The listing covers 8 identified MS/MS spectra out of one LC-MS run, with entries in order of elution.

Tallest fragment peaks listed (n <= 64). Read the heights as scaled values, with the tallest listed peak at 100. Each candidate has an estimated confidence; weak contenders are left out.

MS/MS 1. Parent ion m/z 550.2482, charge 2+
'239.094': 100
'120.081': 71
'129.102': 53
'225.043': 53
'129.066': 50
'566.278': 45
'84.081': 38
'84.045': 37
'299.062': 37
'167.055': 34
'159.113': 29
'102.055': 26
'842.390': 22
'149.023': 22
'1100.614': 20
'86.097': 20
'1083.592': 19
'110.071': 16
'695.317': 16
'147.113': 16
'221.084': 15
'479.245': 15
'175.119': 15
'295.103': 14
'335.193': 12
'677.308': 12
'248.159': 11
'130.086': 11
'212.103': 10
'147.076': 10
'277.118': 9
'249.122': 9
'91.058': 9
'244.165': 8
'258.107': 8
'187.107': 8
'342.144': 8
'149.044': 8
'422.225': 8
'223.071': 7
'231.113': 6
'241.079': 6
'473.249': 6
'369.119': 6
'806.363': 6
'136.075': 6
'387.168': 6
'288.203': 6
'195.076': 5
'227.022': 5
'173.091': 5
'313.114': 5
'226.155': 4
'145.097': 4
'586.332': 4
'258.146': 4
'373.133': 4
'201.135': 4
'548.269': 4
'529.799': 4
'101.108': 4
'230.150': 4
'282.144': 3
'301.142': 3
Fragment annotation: 147.113 is y1 +K, 248.159 is y2 +T, 335.193 is y3 +S, 422.225 is y4 +S, 479.245 is y5 +G, 566.278 is y6 +S, 695.317 is y7 +E, 842.390 is y8 +F, 258.107 is b2 +EQ, 129.102 is y1-H2O, 130.086 is y1-NH3, 230.150 is y2-H2O, 548.269 is y6-H2O, 677.308 is y7-H2O, 241.079 is b2-NH3, 387.168 is b3-H2O, 102.055 is a1, 84.045 is E-H2O immonium, 84.081 is K-NH3 immonium, 101.108 is K immonium, 120.081 is F immonium
Top candidate: EQFESGSSTK, probability 0.99

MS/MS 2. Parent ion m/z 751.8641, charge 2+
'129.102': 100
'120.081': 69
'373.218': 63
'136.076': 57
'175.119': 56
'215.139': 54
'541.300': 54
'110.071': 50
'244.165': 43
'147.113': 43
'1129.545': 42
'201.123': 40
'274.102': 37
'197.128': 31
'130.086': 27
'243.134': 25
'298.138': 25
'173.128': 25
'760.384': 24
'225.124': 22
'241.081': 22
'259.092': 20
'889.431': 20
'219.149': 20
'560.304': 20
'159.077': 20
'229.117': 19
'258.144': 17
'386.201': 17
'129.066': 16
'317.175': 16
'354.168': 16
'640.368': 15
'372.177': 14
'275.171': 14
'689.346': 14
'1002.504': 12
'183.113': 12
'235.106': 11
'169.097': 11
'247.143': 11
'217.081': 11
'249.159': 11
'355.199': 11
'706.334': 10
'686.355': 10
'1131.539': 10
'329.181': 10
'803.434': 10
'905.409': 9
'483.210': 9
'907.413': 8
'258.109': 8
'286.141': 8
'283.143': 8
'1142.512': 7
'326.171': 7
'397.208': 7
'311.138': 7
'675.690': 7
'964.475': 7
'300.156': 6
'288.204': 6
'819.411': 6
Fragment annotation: 147.113 is y1 +K, 275.171 is y2 +Q, 560.304 is y5 +GVE, 689.346 is y6 +E, 760.384 is y7 +A, 889.431 is y8 +E, 1002.504 is y9 +L, 1131.539 is y10 +E, 243.134 is b2 +EL, 372.177 is b3 +E, 129.102 is y1-H2O, 130.086 is y1-NH3, 258.144 is y2-NH3, 386.201 is y3-H2O, 225.124 is b2-H2O, 354.168 is b3-H2O, 483.210 is b4-H2O, 215.139 is a2, 258.109 is AEG internal, 286.141 is EGV internal
Top candidate: ELEELEAEGVEQK, probability 0.99
Species: Schistosoma mansoni

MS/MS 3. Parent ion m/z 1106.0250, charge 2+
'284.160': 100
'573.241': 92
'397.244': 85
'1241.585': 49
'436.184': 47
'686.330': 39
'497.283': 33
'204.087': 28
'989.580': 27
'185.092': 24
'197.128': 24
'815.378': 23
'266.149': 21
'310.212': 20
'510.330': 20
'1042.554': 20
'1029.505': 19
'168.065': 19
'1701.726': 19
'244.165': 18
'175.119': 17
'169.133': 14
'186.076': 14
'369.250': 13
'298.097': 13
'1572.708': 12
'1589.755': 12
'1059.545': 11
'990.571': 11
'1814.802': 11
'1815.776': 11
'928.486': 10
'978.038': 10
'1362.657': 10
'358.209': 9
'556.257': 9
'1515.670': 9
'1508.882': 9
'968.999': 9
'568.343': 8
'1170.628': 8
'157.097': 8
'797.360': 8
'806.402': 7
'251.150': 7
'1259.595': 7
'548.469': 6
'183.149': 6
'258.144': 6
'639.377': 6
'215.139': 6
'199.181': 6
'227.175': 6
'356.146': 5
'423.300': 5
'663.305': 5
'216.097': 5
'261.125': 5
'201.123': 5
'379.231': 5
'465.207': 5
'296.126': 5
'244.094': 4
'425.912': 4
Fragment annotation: 436.184 is y3 +C[Carbamidomethyl]EK, 573.241 is y4 +H, 686.330 is y5 +I, 815.378 is y6 +E, 1029.505 is y8 +TI, 1241.585 is y10 +PD, 1515.670 is y12 +C[Carbamidomethyl]N, 1701.726 is y14 +EG, 1814.802 is y15 +I, 185.092 is b2 +SP, 284.160 is b3 +V, 397.244 is b4 +L, 510.330 is b5 +I, 639.377 is b6 +E, 258.144 is y2-H2O, 797.360 is y6-H2O, 266.149 is b3-H2O, 379.231 is b4-H2O, 157.097 is a2, 369.250 is a4, 169.133 is PV-CO internal, 197.128 is PV internal, 199.181 is LI-CO internal, 215.139 is TI internal, 227.175 is LI internal, 251.150 is IH internal, 298.097 is HC[Carbamidomethyl] internal, 310.212 is PVL internal, 423.300 is PVLI internal
Top candidate: SPVLIEGC[Carbamidomethyl]NPDTIEIHC[Carbamidomethyl]EK, probability 0.99
Species: Schistosoma mansoni

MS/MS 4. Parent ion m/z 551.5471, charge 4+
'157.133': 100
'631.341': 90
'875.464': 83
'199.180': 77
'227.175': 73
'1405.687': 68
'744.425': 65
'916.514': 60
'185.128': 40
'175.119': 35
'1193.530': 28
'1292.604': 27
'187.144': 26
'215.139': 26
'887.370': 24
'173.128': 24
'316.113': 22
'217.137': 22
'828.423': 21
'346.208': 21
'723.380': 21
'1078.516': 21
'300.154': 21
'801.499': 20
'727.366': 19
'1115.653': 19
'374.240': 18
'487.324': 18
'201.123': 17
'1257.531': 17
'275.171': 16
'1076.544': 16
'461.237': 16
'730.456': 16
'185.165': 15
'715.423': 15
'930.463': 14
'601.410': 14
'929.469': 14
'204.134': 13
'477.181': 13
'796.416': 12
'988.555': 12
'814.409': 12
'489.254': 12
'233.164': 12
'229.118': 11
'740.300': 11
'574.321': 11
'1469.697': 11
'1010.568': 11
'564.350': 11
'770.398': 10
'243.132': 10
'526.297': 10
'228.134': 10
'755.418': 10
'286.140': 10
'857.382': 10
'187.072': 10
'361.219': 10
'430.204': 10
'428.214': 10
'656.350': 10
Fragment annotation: 526.297 is y4, 727.366 is y6 +SN, 828.423 is y7 +T, 929.469 is y8 +T, 1076.544 is y9 +F, 243.132 is b2 +IE, 796.416 is b7-H2O, 215.139 is a2
Top candidate: IEDKLNTLSLFTTSNHIEK, probability 0.90
Species: Schistosoma mansoni

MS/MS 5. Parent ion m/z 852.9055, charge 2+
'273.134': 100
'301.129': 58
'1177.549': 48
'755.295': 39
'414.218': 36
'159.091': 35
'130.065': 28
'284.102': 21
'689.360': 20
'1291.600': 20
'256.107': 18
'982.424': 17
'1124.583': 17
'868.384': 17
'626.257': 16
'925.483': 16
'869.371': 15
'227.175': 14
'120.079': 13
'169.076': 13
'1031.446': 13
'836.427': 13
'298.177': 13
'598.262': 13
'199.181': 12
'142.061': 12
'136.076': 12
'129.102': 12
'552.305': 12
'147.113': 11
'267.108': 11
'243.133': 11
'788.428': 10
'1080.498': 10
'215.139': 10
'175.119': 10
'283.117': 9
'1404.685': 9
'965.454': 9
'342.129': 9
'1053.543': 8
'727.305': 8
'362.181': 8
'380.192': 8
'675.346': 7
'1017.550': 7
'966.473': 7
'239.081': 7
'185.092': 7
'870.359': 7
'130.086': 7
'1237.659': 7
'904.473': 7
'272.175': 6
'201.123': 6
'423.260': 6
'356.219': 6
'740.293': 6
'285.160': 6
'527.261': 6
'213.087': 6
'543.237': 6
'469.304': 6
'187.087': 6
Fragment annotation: 147.113 is y1 +K, 423.260 is y3 +LY, 552.305 is y4 +E, 689.360 is y5 +H, 836.427 is y6 +F, 965.454 is y7 +E, 1080.498 is y8 +D, 1177.549 is y9 +P, 1291.600 is y10 +N, 1404.685 is y11 +L, 301.129 is b2 +NW, 414.218 is b3 +L, 869.371 is b7, 129.102 is y1-H2O, 130.086 is y1-NH3, 283.117 is b2-H2O, 284.102 is b2-NH3, 273.134 is a2, 185.092 is PD-CO internal, 213.087 is PD internal, 215.139 is EL-CO internal, 243.133 is EL internal, 267.108 is HE internal, 342.129 is PDE internal, 362.181 is HEL-H2O internal, 380.192 is HEL internal, 527.261 is FHEL internal, 626.257 is PDEFH internal, 755.295 is PDEFHE internal, 120.079 is F immonium, 136.076 is Y immonium, 159.091 is W immonium
Top candidate: NWLNPDEFHELYK, probability 0.99

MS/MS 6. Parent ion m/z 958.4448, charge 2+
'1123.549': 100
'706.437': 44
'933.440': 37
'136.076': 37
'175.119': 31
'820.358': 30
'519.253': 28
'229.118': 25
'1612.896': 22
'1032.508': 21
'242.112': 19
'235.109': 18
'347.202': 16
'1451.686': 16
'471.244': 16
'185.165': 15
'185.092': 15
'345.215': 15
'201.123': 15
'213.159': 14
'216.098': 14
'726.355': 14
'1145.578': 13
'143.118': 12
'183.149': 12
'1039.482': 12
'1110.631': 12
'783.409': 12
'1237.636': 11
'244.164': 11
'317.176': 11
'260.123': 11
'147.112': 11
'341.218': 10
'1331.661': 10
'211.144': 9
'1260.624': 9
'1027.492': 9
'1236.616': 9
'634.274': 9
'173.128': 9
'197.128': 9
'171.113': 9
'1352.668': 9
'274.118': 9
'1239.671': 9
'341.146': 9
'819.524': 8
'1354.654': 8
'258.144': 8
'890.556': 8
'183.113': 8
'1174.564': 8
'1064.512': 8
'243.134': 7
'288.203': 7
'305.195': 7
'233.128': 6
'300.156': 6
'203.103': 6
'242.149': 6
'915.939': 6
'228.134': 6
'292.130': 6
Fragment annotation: 175.119 is y1 +R, 783.409 is y6, 1123.549 is y9 +PNE, 1236.616 is y10 +I, 235.109 is a2, 341.146 is PNE internal, 136.076 is Y immonium
Top candidate: DFNTSDIPNEYGQIFR, probability 0.90

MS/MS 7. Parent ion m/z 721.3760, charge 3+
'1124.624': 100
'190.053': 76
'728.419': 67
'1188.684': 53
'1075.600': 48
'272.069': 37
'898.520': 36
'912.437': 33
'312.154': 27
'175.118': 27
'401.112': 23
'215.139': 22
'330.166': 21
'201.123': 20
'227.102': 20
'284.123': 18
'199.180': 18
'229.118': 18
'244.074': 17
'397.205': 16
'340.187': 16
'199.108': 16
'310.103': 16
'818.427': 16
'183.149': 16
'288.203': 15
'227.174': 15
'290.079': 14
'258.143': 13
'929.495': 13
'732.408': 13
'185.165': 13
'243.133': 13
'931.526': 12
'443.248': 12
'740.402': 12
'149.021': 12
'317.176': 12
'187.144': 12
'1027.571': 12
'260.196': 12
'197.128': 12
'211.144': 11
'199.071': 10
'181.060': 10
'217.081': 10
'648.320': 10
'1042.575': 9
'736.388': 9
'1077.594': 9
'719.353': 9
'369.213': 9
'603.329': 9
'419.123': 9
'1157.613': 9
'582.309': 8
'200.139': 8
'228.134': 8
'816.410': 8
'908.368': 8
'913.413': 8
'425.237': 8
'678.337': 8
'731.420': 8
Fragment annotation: 260.196 is y2 +LK, 603.329 is y5 +DEV, 731.420 is y6 +K, 1075.600 is y10, 1188.684 is y11 +L, 290.079 is b2 +EC[Carbamidomethyl], 419.123 is b3 +E, 272.069 is b2-H2O, 401.112 is b3-H2O
Top candidate: EC[Carbamidomethyl]EIIDTILGSSLKDEVLK, probability 0.90
Species: Schistosoma mansoni

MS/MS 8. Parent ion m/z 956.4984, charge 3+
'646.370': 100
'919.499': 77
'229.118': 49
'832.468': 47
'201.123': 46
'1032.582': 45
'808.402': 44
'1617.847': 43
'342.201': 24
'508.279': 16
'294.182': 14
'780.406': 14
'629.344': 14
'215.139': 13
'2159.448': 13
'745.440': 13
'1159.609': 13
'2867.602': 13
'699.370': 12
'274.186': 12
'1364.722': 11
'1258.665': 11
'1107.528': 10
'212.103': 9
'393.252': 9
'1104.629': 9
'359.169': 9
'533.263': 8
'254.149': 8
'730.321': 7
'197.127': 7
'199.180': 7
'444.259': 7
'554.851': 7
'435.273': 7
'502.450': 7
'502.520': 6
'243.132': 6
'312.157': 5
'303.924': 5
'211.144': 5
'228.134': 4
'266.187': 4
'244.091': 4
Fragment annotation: 435.273 is y3 +FLR, 646.370 is y5 +PN, 745.440 is y6 +V, 832.468 is y7 +S, 919.499 is y8 +S, 1032.582 is y9 +L, 1364.722 is y13, 1617.847 is y16 +PGV, 229.118 is b2 +DI, 342.201 is b3 +L, 629.344 is y5-NH3, 508.279 is y9-NH3++, 201.123 is a2, 197.127 is PV internal, 212.103 is PN internal, 215.139 is LT internal, 254.149 is PGV internal, 294.182 is PPV internal, 359.169 is PNF internal, 393.252 is PPVV internal
Top candidate: DILTPPVVDNWPGVSSSALSSVPNFLR, probability 0.90
Species: Schistosoma mansoni

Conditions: The material is from Schistosoma mansoni. Experimental condition: material: male posterior third (back end); time: adult, 45 days after mouse infection; sex: male. Protein digestion was performed with trypsin.